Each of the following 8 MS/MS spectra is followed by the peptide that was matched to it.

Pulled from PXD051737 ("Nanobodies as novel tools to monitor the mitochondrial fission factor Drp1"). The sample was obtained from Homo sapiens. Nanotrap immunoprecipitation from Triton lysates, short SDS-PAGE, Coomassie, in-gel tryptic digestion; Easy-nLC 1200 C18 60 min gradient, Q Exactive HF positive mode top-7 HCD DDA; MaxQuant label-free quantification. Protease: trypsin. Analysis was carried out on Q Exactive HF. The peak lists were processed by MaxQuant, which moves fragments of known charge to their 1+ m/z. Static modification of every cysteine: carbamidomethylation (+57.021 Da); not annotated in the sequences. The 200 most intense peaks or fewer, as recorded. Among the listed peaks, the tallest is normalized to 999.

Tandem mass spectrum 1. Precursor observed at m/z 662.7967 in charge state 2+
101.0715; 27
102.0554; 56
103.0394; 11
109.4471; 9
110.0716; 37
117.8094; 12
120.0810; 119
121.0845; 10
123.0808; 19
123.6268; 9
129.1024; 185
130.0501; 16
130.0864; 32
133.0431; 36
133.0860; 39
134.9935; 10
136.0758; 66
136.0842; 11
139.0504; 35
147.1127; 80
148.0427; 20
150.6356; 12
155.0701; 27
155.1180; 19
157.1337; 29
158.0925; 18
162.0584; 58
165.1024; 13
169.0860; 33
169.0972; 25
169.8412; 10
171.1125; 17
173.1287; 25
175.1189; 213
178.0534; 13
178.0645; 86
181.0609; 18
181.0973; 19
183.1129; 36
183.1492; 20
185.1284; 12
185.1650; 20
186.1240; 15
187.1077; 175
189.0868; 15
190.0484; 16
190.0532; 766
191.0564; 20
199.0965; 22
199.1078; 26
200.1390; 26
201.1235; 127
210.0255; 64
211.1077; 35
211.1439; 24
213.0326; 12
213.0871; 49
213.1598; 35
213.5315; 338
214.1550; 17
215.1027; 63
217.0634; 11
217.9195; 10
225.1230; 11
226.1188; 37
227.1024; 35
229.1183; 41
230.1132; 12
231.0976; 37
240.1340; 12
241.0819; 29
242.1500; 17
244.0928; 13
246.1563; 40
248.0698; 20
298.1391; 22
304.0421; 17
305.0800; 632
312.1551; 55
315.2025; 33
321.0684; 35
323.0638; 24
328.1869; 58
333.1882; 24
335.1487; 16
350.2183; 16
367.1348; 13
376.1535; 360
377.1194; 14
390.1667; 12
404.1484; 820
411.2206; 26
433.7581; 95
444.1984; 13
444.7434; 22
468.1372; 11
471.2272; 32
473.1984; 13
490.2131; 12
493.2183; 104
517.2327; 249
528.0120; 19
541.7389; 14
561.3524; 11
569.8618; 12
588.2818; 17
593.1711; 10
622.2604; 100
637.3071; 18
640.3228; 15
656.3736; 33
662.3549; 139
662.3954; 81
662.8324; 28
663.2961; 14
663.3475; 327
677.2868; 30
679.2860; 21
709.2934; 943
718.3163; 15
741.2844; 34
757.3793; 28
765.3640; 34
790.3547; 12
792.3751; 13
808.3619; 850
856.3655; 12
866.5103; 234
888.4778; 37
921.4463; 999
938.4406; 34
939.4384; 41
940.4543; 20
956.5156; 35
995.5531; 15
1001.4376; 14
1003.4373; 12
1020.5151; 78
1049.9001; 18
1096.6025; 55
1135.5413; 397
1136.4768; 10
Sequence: [+42.0106]-M[+15.9949]DVLVSECSAR
Match confidence: 0.99
Other candidates: none
Modifications: acetylation on the N-terminus and oxidation on M1
Cleavages seen: 10 of 10
Fragment annotation:
175.1189 → y1
246.1563 → y2
333.1882 → y3
493.2183 → y4
622.2604 → y5
709.2934 → y6
808.3619 → y7
921.4463 → y8
1020.5151 → y9
1135.5413 → y10
190.0532 → b1
305.0800 → b2
404.1484 → b3
517.2327 → b4
158.0925 → y1-NH3
790.3547 → y7-H2O
241.0819 → b2-CH4SO
162.0584 → a1
376.1535 → a3
169.0972 → int(VS-H2O)
185.1650 → int(VL-CO)
187.1077 → int(VS)
213.1598 → int(VL)
215.1027 → int(DV)
248.0698 → int(CS)
328.1869 → int(DVL)
102.0554 → Imm-E
133.0431 → Imm-C(cam)
191.0564 → b1 isotope

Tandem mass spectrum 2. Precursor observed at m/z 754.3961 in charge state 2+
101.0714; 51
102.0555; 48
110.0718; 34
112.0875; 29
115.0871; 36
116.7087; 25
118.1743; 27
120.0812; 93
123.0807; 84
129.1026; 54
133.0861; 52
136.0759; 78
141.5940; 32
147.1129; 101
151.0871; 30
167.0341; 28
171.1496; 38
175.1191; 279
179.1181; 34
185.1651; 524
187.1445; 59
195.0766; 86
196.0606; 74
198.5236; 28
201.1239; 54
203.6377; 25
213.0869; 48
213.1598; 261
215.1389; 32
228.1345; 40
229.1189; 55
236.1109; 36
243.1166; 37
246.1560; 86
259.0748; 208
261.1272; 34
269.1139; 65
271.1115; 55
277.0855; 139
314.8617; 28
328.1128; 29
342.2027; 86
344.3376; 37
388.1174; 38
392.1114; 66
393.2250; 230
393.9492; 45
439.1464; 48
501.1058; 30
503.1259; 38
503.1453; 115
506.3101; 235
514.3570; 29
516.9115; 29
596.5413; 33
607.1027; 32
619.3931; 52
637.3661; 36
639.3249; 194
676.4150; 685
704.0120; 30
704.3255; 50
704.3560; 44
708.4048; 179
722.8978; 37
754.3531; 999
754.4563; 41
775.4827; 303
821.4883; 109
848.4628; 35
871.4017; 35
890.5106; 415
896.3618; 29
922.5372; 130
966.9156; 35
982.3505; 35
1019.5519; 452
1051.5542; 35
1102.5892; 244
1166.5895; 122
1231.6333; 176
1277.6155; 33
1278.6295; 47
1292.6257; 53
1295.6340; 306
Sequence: IVEM[+15.9949]EDVGLLFAR
Match confidence: 0.99
Other candidates: none
Modifications: oxidation on M4
Cleavages seen: 11 of 12
Fragment annotation:
175.1191 → y1
246.1560 → y2
393.2250 → y3
506.3101 → y4
619.3931 → y5
676.4150 → y6
775.4827 → y7
890.5106 → y8
1019.5519 → y9
1166.5895 → y10
1295.6340 → y11
213.1598 → b2
342.2027 → b3
1102.5892 → y10-CH4SO
1231.6333 → y11-CH4SO
1277.6155 → y11-H2O
185.1651 → a2
201.1239 → int(VE-CO)
229.1189 → int(VE)
259.0748 → int(EM[+15.9949]-H2O)
277.0855 → int(EM[+15.9949])
392.1114 → int(M[+15.9949]ED)
102.0555 → Imm-E
112.0875 → Imm-R-NH3
120.0812 → Imm-F
1278.6295 → y11-H2O isotope

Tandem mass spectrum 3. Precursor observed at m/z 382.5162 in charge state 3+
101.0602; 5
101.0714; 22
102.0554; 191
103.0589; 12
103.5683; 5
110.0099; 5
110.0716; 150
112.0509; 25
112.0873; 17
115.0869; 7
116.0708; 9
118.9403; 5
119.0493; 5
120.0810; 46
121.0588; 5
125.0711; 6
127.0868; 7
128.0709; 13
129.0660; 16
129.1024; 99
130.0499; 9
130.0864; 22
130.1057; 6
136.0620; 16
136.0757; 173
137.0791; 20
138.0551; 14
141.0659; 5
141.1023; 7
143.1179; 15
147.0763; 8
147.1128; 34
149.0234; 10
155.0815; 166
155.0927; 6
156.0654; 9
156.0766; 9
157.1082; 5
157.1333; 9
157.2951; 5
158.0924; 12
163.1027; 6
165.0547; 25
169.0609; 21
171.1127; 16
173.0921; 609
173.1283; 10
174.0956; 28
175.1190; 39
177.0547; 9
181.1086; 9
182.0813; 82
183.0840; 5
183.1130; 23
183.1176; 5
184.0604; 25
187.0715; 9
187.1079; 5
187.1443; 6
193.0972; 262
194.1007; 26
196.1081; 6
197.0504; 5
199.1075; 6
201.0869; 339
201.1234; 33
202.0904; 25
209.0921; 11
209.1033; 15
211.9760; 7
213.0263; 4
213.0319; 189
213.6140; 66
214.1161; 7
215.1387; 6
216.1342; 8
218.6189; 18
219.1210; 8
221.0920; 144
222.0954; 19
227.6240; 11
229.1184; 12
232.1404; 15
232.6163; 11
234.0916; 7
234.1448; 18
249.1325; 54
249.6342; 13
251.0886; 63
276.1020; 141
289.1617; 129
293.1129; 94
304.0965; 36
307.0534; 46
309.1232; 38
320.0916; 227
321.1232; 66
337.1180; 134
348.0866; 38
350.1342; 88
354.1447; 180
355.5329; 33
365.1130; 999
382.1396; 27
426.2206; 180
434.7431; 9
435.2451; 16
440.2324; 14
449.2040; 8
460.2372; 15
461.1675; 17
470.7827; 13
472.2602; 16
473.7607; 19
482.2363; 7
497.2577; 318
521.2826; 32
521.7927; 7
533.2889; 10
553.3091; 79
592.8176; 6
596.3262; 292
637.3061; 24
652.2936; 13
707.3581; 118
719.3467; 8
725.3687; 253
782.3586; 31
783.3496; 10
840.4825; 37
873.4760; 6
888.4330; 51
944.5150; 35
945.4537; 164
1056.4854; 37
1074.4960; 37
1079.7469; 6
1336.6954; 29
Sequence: AEGYEVAHGGR
Match confidence: 0.99
Other candidates: none
Modifications: none
Cleavages seen: 10 of 10
Fragment annotation:
175.1190 → y1
232.1404 → y2
289.1617 → y3
426.2206 → y4
213.6140 → y4++
497.2577 → y5
249.1325 → y5++
596.3262 → y6
725.3687 → y7
888.4330 → y8
945.4537 → y9
1074.4960 → y10
201.0869 → b2
157.1082 → y1-H2O
158.0924 → y1-NH3
707.3581 → y7-H2O
1056.4854 → y10-H2O
173.0921 → a2
143.1179 → int(VA-CO)
169.0609 → int(EG-H2O)
171.1127 → int(VA)
181.1086 → int(AH-CO)
187.0715 → int(EG)
193.0972 → int(GY-CO)
201.1234 → int(EV-CO)
209.1033 → int(AH)
221.0920 → int(GY)
229.1184 → int(EV)
293.1129 → int(YE)
350.1342 → int(EGY)
449.2040 → int(GYEV)
102.0554 → Imm-E
110.0716 → Imm-H
112.0873 → Imm-R-NH3
136.0757 → Imm-Y
103.0589 → Imm-E isotope
137.0791 → Imm-Y isotope
174.0956 → a2 isotope
194.1007 → int(GY-CO) isotope
202.0904 → b2 isotope
214.1161 → y4++ isotope
222.0954 → int(GY) isotope
249.6342 → y5++ isotope

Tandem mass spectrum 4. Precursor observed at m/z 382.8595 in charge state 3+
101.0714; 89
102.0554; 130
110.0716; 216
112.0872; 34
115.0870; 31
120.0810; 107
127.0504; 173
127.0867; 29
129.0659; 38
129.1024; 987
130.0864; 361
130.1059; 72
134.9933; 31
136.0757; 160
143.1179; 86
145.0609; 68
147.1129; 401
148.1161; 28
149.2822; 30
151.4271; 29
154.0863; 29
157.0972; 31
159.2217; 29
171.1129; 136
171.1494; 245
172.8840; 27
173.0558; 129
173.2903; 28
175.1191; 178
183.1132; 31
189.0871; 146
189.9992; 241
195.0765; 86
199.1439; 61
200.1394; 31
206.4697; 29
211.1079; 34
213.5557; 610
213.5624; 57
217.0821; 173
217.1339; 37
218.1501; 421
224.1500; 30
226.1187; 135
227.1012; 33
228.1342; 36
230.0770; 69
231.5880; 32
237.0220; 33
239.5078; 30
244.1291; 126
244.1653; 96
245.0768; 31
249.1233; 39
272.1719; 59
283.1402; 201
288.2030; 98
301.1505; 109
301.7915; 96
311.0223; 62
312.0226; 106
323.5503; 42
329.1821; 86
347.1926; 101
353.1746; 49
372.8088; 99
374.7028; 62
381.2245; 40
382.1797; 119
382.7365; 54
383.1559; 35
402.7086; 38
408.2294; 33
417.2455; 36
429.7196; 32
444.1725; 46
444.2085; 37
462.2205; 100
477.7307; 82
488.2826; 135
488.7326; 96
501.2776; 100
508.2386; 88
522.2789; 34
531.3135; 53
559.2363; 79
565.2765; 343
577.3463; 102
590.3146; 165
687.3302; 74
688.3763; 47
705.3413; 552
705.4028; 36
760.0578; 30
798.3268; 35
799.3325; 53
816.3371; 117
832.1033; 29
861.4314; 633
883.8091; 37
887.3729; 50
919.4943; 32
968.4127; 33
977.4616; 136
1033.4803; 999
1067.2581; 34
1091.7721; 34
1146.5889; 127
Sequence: LGDGVDKDEAK
Match confidence: 0.99
Other candidates: none
Modifications: none
Cleavages seen: 10 of 10
Fragment annotation:
147.1129 → y1
218.1501 → y2
347.1926 → y3
462.2205 → y4
590.3146 → y5
705.3413 → y6
353.1746 → y6++
402.7086 → y7++
861.4314 → y8
488.7326 → y9++
1033.4803 → y10
171.1129 → b2
129.1024 → y1-H2O
130.0864 → y1-NH3
200.1394 → y2-H2O
329.1821 → y3-H2O
444.2085 → y4-H2O
687.3302 → y6-H2O
508.2386 → y10-H2O++
143.1179 → a2
230.0770 → int(GDG)
102.0554 → Imm-E
130.1059 → y1-H2O isotope
148.1161 → y1 isotope

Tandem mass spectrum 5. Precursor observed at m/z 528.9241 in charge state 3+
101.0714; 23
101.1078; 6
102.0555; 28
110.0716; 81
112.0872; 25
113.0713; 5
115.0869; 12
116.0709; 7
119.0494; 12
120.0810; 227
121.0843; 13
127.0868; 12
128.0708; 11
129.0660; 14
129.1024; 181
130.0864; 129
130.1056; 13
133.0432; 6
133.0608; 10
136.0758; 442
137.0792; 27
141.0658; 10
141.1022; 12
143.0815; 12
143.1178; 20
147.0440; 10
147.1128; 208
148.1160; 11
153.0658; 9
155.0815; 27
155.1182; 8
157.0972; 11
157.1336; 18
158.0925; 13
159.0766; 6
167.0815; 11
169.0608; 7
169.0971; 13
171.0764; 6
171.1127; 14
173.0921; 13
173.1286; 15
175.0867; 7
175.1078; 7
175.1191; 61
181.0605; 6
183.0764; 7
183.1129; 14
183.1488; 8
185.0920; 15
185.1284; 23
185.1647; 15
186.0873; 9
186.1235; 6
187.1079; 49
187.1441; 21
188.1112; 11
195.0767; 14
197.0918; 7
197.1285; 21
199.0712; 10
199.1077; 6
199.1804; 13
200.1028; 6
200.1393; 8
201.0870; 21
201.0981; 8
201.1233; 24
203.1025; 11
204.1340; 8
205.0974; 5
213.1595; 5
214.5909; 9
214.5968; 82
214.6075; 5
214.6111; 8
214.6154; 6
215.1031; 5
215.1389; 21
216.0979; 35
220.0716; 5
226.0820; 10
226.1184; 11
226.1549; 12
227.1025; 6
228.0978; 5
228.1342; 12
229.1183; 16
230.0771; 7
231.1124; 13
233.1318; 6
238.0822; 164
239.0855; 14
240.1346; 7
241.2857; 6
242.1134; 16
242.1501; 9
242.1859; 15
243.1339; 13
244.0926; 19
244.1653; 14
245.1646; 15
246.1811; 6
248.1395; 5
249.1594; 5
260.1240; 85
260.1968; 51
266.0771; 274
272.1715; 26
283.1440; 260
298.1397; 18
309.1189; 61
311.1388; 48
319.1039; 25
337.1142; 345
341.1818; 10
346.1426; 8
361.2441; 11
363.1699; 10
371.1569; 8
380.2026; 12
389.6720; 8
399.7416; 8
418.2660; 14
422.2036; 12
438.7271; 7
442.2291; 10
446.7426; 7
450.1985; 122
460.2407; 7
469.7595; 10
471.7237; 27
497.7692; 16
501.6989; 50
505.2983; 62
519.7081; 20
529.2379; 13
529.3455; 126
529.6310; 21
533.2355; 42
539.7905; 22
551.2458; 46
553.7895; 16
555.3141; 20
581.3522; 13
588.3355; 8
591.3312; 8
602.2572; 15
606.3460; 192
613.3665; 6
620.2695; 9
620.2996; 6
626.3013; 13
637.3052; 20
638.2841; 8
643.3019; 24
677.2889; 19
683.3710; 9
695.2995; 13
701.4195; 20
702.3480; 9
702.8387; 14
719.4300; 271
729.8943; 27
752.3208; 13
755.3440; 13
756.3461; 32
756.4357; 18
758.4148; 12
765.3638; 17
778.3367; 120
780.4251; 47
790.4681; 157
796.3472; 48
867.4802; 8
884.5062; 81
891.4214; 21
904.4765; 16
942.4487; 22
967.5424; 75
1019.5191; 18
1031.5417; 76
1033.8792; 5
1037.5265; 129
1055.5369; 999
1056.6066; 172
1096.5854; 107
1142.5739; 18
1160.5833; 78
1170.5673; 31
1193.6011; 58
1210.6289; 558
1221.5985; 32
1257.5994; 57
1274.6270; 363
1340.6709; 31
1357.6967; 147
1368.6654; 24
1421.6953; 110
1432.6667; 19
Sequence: YFNEM[+15.9949]SAQGLRPR
Match confidence: 0.99
Other candidates: none
Modifications: oxidation on M5
Cleavages seen: 7 of 12
Fragment annotation:
175.1191 → y1
272.1715 → y2
884.5062 → y8
1031.5417 → y9
1160.5833 → y10
1274.6270 → y11
1421.6953 → y12
311.1388 → b2
158.0925 → y1-NH3
581.3522 → y5-NH3
867.4802 → y8-NH3
967.5424 → y9-CH4SO
1096.5854 → y10-CH4SO
1142.5739 → y10-H2O
1210.6289 → y11-CH4SO
1257.5994 → y11-NH3
1357.6967 → y12-CH4SO
702.3480 → y12-H2O++
702.8387 → y12-NH3++
283.1440 → a2
101.0714 → Imm-Q
102.0555 → Imm-E
112.0872 → Imm-R-NH3
120.0810 → Imm-F
136.0758 → Imm-Y
121.0843 → Imm-F isotope
137.0792 → Imm-Y isotope

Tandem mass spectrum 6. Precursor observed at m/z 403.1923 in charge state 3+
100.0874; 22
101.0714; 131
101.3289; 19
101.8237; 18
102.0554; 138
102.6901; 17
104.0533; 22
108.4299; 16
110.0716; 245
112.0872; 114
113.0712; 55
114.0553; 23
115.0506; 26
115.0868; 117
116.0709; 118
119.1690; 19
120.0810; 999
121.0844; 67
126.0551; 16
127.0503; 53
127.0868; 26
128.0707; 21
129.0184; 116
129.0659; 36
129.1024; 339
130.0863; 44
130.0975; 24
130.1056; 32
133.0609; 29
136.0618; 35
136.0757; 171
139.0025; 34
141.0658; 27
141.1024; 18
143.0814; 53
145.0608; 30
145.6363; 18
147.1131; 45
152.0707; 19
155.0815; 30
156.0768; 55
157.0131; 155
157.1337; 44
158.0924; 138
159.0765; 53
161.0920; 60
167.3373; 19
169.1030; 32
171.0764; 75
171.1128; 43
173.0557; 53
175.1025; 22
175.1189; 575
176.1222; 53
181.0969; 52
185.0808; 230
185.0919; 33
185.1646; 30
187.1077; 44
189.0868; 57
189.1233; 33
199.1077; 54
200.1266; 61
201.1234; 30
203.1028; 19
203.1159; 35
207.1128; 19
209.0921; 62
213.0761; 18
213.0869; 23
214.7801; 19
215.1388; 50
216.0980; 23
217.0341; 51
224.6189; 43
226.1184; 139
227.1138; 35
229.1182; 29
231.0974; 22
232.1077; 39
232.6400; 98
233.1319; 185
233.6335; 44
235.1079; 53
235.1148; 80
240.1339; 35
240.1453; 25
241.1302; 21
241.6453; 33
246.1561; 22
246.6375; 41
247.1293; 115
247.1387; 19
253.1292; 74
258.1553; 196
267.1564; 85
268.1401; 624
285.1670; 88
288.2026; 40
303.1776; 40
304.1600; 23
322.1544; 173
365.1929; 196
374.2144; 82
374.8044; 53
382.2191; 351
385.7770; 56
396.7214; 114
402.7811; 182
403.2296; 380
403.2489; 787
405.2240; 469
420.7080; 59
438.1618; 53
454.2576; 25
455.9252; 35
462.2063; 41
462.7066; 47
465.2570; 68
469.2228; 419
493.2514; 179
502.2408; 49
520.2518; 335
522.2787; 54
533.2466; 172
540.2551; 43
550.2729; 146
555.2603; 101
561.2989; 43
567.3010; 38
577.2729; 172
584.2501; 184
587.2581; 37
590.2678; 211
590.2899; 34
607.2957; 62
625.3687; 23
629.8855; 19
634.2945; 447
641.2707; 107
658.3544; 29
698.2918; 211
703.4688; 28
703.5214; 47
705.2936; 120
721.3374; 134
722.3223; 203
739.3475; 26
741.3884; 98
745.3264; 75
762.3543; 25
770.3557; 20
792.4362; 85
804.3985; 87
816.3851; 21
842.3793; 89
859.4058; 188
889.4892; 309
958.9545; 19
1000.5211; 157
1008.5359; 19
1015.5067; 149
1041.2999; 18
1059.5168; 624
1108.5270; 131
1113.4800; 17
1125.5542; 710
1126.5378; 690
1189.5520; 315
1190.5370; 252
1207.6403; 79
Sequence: QRPQGGDFM[+15.9949]R
Match confidence: 0.99
Other candidates: none
Modifications: oxidation on M9
Cleavages seen: 9 of 9
Fragment annotation:
175.1189 → y1
322.1544 → y2
469.2228 → y3
235.1148 → y3++
584.2501 → y4
641.2707 → y5
698.2918 → y6
462.2063 → y8++
540.2551 → y9++
285.1670 → b2
382.2191 → b3
567.3010 → b5
739.3475 → b7
158.0924 → y1-NH3
258.1553 → y2-CH4SO
405.2240 → y3-CH4SO
203.1159 → y3-CH4SO++
520.2518 → y4-CH4SO
577.2729 → y5-CH4SO
634.2945 → y6-CH4SO
762.3543 → y7-CH4SO
859.4058 → y8-CH4SO
1015.5067 → y9-CH4SO
267.1564 → b2-H2O
268.1401 → b2-NH3
365.1929 → b3-NH3
493.2514 → b4-NH3
246.6375 → b4-H2O++
247.1293 → b4-NH3++
550.2729 → b5-NH3
607.2957 → b6-NH3
721.3374 → b7-H2O
722.3223 → b7-NH3
101.0714 → a1
104.0533 → Imm-M
112.0872 → Imm-R-NH3
120.0810 → Imm-F
121.0844 → Imm-F isotope
176.1222 → y1 isotope
247.1387 → b4-H2O++ isotope
462.7066 → y8++ isotope

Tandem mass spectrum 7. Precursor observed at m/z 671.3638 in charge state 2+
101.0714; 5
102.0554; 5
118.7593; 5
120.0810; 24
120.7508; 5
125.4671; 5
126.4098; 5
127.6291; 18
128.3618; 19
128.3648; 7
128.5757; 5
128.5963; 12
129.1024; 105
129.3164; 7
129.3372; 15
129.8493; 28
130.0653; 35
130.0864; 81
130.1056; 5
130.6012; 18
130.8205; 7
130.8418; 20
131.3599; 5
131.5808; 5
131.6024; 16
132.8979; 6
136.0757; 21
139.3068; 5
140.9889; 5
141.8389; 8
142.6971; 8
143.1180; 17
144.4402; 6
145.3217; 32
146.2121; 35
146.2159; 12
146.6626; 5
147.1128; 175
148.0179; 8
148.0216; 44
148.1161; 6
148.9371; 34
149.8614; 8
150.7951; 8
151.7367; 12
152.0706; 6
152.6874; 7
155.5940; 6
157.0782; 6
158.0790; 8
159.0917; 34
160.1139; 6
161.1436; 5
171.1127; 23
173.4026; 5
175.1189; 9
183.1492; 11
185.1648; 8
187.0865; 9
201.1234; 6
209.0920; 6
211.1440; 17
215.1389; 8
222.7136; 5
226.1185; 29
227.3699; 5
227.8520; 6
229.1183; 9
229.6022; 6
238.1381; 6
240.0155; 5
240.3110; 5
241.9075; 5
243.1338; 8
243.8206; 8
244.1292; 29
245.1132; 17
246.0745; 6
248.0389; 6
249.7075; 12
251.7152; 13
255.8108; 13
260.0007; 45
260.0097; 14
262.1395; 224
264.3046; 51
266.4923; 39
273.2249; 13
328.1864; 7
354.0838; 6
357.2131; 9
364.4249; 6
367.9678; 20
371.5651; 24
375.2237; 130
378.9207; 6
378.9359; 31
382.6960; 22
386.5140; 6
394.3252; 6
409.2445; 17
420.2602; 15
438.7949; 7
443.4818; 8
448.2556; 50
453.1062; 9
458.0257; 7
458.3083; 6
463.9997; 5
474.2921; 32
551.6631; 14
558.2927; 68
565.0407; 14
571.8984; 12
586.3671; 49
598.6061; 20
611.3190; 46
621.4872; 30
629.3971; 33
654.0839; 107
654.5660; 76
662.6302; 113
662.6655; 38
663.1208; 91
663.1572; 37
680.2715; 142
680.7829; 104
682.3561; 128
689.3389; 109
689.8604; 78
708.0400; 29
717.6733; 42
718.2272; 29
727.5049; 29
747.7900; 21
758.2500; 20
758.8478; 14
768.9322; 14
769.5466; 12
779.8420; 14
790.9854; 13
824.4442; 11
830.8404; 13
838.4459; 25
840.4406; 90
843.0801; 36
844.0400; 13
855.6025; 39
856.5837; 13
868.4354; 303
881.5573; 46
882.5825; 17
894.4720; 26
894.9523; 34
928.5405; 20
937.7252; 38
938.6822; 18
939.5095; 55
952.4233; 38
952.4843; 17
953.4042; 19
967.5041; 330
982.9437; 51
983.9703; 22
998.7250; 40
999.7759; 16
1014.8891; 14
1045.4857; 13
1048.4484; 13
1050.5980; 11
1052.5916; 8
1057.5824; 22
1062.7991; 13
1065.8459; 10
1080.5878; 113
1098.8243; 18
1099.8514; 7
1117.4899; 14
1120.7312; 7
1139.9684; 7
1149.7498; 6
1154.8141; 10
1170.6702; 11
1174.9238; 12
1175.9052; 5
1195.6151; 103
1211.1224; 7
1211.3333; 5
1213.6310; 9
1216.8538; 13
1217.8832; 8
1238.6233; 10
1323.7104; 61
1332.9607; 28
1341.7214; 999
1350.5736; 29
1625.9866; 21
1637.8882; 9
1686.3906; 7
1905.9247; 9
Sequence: KVM[+15.9949]HLQDVEVK
Match confidence: 0.90
Other candidates: none
Modifications: oxidation on M3
Cleavages seen: 4 of 10
Fragment annotation:
147.1128 → y1
375.2237 → y3
474.2921 → y4
1213.6310 → y10
868.4354 → b7
967.5041 → b8
1195.6151 → b10
129.1024 → y1-H2O
130.0864 → y1-NH3
357.2131 → y3-H2O
211.1440 → b2-NH3
840.4406 → a7
939.5095 → a8
1341.7214 → parent
328.1864 → int(VEV)
101.0714 → Imm-Q
102.0554 → Imm-E
148.1161 → y1 isotope

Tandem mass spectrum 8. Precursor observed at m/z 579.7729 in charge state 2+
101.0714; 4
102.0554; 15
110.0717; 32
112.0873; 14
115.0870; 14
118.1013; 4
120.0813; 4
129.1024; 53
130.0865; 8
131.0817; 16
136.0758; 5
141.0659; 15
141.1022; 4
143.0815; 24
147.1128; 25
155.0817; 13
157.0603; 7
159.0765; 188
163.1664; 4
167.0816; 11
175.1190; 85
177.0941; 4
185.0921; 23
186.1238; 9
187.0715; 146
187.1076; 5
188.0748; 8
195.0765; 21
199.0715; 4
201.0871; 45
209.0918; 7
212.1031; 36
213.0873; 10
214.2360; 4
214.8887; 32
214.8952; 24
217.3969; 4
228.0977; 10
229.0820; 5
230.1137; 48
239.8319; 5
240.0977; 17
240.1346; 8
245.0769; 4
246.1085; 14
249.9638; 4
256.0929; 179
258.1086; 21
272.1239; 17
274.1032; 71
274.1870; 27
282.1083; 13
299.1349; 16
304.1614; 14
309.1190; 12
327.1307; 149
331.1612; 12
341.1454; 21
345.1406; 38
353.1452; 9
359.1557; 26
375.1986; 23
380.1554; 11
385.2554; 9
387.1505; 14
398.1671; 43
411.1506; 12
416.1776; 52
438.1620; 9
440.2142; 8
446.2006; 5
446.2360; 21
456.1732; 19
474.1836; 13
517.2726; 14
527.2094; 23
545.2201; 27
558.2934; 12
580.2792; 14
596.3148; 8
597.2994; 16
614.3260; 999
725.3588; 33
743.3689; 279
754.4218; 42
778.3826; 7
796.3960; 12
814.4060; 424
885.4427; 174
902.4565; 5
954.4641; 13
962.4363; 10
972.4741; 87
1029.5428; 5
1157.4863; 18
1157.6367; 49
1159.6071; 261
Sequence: DASAAEPAAAER
Match confidence: 0.99
Other candidates: none
Modifications: none
Cleavages seen: 10 of 11
Fragment annotation:
175.1190 → y1
304.1614 → y2
375.1986 → y3
446.2360 → y4
517.2726 → y5
614.3260 → y6
743.3689 → y7
814.4060 → y8
885.4427 → y9
972.4741 → y10
187.0715 → b2
274.1032 → b3
345.1406 → b4
416.1776 → b5
545.2201 → b6
596.3148 → y6-H2O
597.2994 → y6-NH3
725.3588 → y7-H2O
796.3960 → y8-H2O
954.4641 → y10-H2O
256.0929 → b3-H2O
327.1307 → b4-H2O
398.1671 → b5-H2O
527.2094 → b6-H2O
159.0765 → a2
246.1085 → a3
115.0870 → int(AA-CO)
143.0815 → int(AA)
201.0871 → int(AE)
212.1031 → int(ASA-H2O)
230.1137 → int(ASA)
240.1346 → int(PAA)
272.1239 → int(AAE)
359.1557 → int(SAAE)
440.2142 → int(PAAAE)
102.0554 → Imm-E
112.0873 → Imm-R-NH3
188.0748 → b2 isotope